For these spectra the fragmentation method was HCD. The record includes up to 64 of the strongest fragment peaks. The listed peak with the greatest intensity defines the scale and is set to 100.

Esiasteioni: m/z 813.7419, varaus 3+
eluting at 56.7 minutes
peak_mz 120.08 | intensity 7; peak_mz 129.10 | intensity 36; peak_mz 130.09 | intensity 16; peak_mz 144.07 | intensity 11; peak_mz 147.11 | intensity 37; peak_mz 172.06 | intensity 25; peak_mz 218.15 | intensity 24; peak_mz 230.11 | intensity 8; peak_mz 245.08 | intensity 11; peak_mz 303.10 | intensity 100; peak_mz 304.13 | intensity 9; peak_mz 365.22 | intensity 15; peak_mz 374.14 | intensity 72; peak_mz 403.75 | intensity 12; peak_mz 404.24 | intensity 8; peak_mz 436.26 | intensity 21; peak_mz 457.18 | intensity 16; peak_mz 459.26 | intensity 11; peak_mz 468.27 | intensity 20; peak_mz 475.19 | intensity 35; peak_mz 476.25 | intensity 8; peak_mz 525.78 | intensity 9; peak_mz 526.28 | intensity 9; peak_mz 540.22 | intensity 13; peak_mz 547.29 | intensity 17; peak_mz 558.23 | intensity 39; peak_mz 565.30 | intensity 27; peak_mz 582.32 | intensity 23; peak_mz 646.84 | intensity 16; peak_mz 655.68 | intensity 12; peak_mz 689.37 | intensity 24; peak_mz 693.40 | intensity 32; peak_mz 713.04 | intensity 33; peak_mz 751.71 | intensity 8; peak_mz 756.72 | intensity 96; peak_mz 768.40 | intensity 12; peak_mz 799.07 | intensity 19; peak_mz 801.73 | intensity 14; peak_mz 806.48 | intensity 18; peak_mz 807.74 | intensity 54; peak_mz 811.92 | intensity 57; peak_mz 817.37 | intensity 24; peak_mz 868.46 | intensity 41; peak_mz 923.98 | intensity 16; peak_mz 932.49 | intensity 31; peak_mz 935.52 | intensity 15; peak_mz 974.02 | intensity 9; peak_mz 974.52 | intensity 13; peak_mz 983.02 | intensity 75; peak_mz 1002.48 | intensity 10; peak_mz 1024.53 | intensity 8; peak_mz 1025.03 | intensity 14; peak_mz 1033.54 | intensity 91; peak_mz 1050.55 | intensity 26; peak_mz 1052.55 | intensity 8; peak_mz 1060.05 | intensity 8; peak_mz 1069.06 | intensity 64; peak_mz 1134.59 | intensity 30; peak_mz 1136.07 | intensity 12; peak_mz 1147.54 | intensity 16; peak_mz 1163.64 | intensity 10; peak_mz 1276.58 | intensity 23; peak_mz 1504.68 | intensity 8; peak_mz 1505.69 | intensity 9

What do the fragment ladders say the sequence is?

The uncharged mass of the precursor at m/z 813.7419 (3+) is 2438.204 Da.

y series, read from the C-terminus, starting from water plus a proton (19.018):
y1 147.11: +128.09 = K
y2 218.15: +71.04 = A
y3 365.22: +147.07 = F
y4 436.26: +71.04 = A
y5 565.30: +129.04 = E
y6 693.40: +128.10 = K
y7 806.48: +113.08 = L/I
y8 935.52: +129.04 = E
y9 1050.55: +115.03 = D
y10 1163.64: +113.09 = L/I
Remainder from the last y ion to MH+: 1275.57 = unidentified residues

b ladder (N-terminus first), start = proton (1.007):
b? 172.06: +171.05 = possibly G + N (order not shown)
b? 303.10: +131.04 = M
b? 374.14: +71.04 = A
b? 475.19: +101.05 = T
b? 817.37: +342.18 = possibly R + W (order not shown)
b? 1147.54: +330.17 = unidentified residues
b? 1276.58: +129.04 = E
b? 1504.68: +228.10 = possibly D + L/I, or E + V, or M + P, or N + N (order not shown)

That gives [gap 171.05]MAT[gap 342.18][gap 330.17]ELDELKEAFAK; these steps do not settle the rest. Each L may be isoleucine.

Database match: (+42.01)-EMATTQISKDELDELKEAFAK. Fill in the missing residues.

171.05 Da is (+42.01)-E, whose residues add up to 171.053.
342.18 Da is TQI, whose residues add up to 342.190.
330.17 Da is SKD, whose residues add up to 330.154.
Whole peptide: calculated 2438.189 Da, measured 2438.204.

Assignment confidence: secure
Fragment ions: y(1) 147.11, y(2) 218.15, y(3) 365.22, y(4) 436.26, y(5) 565.30, y(6) 693.40, y(7) 806.48, y(7)^2 403.75, y(8) 935.52, y(8)^2 468.27, y(9) 1050.55, y(9)^2 525.78, y(10) 1163.64, y(10)^2 582.32, y(11)^2 646.84, y(13)^2 768.40, y(14)^2 811.92, y(15)^2 868.46, y(16)^2 932.49, y(17)^2 983.02, y(18)^2 1033.54, y(18)^3 689.37, y(19)^2 1069.06, y(19)^3 713.04, y(20)^2 1134.59, y(20)^3 756.72, b(1) 172.06, b(2) 303.10, b(3) 374.14, b(4) 475.19, b(7) 817.37, b(10) 1147.54, b(11) 1276.58, b(13) 1504.68, b(17)^2 1002.48, y(1)-H2O 129.10, y(1)-NH3 130.09, y(5)-H2O 547.29, y(8)-H2O^2 459.26, y(16)-NH3^2 923.98, y(17)-H2O^2 974.02, y(18)-H2O^2 1024.53, y(18)-NH3^2 1025.03, y(19)-H2O^2 1060.05, b(4)-H2O 457.18, b(5)-H2O 558.23, a(1) 144.07, prec-H2O^3 807.74, int(TQ) 230.11, int(DE) 245.08, int(MAT) 304.13, int(KEAF) 476.25, imm F 120.08, y(9)^2 M+1 526.28, y(17)-H2O^2 M+1 974.52, b(13) M+1 1505.69